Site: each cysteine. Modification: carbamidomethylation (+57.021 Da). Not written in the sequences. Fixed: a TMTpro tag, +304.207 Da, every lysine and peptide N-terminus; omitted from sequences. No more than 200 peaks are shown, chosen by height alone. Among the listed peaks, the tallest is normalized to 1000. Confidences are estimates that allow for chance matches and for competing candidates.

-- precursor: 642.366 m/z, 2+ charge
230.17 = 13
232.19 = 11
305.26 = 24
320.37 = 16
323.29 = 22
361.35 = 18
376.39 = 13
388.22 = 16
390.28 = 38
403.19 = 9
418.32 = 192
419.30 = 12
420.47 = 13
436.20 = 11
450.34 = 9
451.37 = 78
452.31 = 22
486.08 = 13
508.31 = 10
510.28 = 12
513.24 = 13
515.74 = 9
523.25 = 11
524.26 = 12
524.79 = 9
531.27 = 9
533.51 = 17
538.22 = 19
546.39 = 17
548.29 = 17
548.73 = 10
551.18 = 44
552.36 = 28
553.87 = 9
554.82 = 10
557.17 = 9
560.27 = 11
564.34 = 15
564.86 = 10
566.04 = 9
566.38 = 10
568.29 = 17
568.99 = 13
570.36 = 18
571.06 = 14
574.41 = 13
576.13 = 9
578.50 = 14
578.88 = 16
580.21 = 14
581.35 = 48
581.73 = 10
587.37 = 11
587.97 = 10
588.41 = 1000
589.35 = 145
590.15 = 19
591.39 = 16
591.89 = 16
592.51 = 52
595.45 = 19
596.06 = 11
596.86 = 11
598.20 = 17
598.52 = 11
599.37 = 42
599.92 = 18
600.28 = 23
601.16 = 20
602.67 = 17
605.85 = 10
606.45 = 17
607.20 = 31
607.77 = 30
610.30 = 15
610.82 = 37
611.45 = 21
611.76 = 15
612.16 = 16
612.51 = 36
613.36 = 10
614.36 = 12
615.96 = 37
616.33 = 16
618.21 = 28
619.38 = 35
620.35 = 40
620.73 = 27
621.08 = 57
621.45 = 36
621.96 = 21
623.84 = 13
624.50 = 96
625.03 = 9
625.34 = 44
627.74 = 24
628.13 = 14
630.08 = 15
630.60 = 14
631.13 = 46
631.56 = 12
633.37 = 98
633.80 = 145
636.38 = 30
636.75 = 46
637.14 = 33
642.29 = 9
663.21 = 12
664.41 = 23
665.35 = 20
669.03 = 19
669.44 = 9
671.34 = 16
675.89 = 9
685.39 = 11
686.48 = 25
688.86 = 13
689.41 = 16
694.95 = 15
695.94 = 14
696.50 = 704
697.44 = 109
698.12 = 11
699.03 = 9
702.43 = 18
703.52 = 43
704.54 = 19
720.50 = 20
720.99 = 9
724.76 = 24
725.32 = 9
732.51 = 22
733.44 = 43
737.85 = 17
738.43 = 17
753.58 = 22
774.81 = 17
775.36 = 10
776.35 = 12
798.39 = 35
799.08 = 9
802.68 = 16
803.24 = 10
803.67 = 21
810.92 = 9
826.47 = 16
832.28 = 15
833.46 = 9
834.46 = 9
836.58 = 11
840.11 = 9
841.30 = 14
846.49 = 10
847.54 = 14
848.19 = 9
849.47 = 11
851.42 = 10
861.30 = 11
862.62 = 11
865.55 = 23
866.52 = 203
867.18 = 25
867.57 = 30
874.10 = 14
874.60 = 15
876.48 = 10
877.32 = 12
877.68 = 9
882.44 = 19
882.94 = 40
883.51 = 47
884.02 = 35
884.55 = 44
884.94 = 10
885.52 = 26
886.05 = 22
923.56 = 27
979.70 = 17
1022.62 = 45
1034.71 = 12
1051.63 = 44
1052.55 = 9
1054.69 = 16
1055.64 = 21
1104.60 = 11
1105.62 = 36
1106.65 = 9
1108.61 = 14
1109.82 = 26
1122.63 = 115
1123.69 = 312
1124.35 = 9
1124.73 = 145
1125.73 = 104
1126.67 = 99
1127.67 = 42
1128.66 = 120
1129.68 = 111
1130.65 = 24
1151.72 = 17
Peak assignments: 390.28 is a1; 418.32 is y4 or b1; 581.35 is b2; 588.41 is y6; 589.35 is y6 M+1; 633.37 is p-H2O^2; 686.48 is y7-NH3; 696.50 is b3; 697.44 is b3 M+1; 703.52 is y7; 704.54 is y7 M+1; 753.58 is b4; 866.52 is y8 or b5; 923.56 is b6; 1022.62 is b7
Sequences that fit: {"IYN(deam)GIGVSR": 0.99}
Mods: deamidation on N3; Theoretical neutral mass: 1282.7206 Da; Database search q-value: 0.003; Protein: Discoidin, CUB and LCCL domain-containing protein 2 (DCBLD2, Q96PD2); Observed mass: 1282.717 Da

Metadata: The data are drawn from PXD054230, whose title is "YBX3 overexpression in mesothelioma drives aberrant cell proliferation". The sample comes from Homo sapiens. Experimental condition: material: cultured cells; extract: OOPS interface (RNA-bound proteins); mixed conditions: mesothelioma patient-derived cell lines 7T, 8T, 13T and healthy primary control cells. The digesting enzyme was trypsin. Instrument and fragmentation method: Orbitrap Fusion Lumos, CID. Fragment tolerance: 0.5 m/z.